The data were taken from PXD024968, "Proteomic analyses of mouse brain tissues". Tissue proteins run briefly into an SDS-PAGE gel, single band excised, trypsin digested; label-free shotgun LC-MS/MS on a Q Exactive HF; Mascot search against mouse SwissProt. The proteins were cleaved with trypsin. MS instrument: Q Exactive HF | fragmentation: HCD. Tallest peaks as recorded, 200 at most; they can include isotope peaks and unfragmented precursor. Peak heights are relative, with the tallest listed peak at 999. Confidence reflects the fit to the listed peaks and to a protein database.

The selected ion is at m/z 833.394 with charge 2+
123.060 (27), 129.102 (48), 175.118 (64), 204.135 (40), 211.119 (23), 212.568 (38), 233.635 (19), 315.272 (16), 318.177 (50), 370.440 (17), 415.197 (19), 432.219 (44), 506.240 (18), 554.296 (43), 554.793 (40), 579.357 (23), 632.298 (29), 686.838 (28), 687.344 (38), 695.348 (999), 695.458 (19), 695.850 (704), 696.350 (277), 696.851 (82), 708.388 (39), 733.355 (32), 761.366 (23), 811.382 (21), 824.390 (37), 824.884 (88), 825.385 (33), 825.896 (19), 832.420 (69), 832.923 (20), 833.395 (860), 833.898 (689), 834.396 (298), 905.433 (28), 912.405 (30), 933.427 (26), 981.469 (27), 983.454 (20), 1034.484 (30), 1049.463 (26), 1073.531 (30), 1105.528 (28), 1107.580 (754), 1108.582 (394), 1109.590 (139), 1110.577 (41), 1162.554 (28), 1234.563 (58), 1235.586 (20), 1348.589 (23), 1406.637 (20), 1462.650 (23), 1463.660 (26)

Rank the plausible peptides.
GREYSPAATTAENGGGK
Match confidence: secure

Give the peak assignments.
129.102: y1-H2O+; 204.135: y2+; 318.177: y4+; 415.197: y5-NH3+; 432.219: y5+; 506.240: b4+; 632.298: y7+; 733.355: y8+; 761.366: b7+; 824.390: precursor-H2O++; 824.884: precursor-NH3++; 825.385: precursor-NH3++ iso1; 833.395: precursor++; 833.898: precursor++ iso1; 834.396: precursor++ iso2; 905.433: y10+; 933.427: b9+; 1034.484: b10+; 1073.531: y12+; 1105.528: b11+; 1234.563: b12+; 1348.589: b13+; 1462.650: b15+; 1463.660: b15+ iso1